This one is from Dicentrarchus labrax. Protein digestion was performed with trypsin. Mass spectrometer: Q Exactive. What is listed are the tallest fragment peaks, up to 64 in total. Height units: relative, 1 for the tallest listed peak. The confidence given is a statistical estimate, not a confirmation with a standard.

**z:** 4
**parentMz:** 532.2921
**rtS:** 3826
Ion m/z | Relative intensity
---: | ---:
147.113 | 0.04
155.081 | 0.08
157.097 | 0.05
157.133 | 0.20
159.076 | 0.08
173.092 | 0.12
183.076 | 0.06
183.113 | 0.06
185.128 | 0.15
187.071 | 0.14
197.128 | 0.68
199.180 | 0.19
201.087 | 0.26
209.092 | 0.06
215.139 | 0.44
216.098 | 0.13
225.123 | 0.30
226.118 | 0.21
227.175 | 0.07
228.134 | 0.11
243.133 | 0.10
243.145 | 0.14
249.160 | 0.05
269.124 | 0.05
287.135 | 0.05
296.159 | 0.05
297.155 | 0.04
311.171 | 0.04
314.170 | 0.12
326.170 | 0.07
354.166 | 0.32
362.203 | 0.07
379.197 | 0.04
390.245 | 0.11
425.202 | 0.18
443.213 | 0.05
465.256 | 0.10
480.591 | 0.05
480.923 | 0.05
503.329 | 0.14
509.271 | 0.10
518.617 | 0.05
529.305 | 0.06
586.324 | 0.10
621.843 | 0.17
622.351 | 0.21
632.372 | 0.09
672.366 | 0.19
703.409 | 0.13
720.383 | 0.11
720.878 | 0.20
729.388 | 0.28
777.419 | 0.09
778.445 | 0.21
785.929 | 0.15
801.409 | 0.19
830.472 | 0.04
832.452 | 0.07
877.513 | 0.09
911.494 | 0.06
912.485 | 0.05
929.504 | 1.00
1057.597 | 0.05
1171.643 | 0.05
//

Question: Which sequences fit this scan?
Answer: {"ELEALLNTANKPEAEISRK": "99%"}

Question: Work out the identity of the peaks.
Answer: 147.11 y1 | 390.25 y3 | 503.33 y4 | 632.37 y5 | 703.41 y6 | 832.45 y7 | 929.50 y8 | 465.26 y8^2 | 1057.60 y9 | 529.31 y9^2 | 1171.64 y10 | 586.32 y10^2 | 621.84 y11^2 | 672.37 y12^2 | 729.39 y13^2 | 785.93 y14^2 | 243.13 b2 | 443.21 b4 | 911.49 y8-H2O | 720.38 y13-H2O^2 | 720.88 y13-NH3^2 | 777.42 y14-NH3^2 | 225.12 b2-H2O | 354.17 b3-H2O | 425.20 b4-H2O | 215.14 a2 | 155.08 internal TA-H2O | 157.13 internal AL-CO | 173.09 internal TA | 183.08 internal EA-H2O | 185.13 internal AL | 199.18 internal LL-CO | 201.09 internal EA | 216.10 internal NT | 227.18 internal LL | 228.13 internal LN | 243.15 internal NK | 269.12 internal NTA-H2O | 287.14 internal NTA | 296.16 internal LEA-H2O | 314.17 internal LEA

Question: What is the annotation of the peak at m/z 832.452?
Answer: The peak at m/z 832.452 is the ion y7, which here means the last 7 residues (EAEISRK), charge 1+.

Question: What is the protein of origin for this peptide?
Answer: UTP--glucose-1-phosphate uridylyltransferase (LOC127355046, A0A8C4E224), residues 36 to 54.

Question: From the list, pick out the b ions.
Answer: b2 and b4.